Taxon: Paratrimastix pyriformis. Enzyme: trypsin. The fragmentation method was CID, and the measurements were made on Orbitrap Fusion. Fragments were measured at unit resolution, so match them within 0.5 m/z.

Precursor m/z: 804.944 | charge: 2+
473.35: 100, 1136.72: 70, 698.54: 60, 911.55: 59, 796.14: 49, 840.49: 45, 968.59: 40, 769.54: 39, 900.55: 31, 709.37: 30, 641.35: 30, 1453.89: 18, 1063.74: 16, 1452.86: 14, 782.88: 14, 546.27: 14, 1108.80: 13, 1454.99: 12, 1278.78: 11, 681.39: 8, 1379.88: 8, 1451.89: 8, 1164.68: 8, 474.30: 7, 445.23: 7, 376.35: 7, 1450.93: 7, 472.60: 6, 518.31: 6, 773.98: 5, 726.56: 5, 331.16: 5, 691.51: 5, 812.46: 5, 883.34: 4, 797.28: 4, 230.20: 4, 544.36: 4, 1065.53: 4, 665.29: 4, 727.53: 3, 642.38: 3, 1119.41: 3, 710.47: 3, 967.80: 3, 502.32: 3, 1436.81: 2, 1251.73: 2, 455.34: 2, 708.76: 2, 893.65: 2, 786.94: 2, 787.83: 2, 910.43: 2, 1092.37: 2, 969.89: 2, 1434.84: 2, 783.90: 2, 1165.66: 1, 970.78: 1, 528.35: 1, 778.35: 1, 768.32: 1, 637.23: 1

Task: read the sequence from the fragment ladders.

For the precursor at m/z 804.944 in charge state 2+, the neutral mass is 1607.873 Da.

Here is the y series, read from the C-terminus and starting from water plus a proton (19.018):
y1 376.35: +357.33 = K(+229.16)
y2 473.35: +97.00 = P
y3 544.36: +71.01 = A
y4 641.35: +96.99 = P
y5 698.54: +57.19 = G
y6 769.54: +71.00 = A
y7 900.55: +131.01 = M
y8 1063.74: +163.19 = Y
y9 1164.68: +100.94 = T
y10 1278.78: +114.10 = N
Subtracting the last y ion from MH+: 330.10 = T with the terminal +229.16

Take a proton (1.007) as the start and read the b series from the N-terminus:
b1 331.16: +330.15 = T with the terminal +229.16
b2 445.23: +114.07 = N
b3 546.27: +101.04 = T
b4 709.37: +163.10 = Y
b5 840.49: +131.12 = M
b6 911.55: +71.06 = A
b7 968.59: +57.04 = G
b8 1065.53: +96.94 = P
b9 1136.72: +71.19 = A
Between the last b ion and the whole peptide (MH+ - H2O): 454.15 = a gap that fits K(+229.16) + P (order open)

The match is the peptide [+229.1629]-TNTYMAGPAPK[+229.1629]. Its calculated mass is 1607.875 Da.

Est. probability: 0.99
Fragment matches:
m/z 473.35: y2
m/z 1136.72: b9
m/z 698.54: y5
m/z 911.55: b6
m/z 796.14: precursor-H2O 2+
m/z 840.49: b5
m/z 968.59: b7
m/z 769.54: y6
m/z 900.55: y7
m/z 709.37: b4
m/z 641.35: y4
m/z 1063.74: y8
m/z 546.27: b3
m/z 1278.78: y10
m/z 681.39: a4
m/z 1164.68: y9
m/z 474.30: y2 isotope
m/z 445.23: b2
m/z 376.35: y1
m/z 518.31: a3
m/z 331.16: b1
m/z 691.51: b4-H2O
m/z 812.46: a5
m/z 544.36: y3
m/z 1065.53: b8
m/z 642.38: y4 isotope
m/z 710.47: b4 isotope
m/z 455.34: y2-H2O
m/z 1165.66: y9 isotope
m/z 528.35: b3-H2O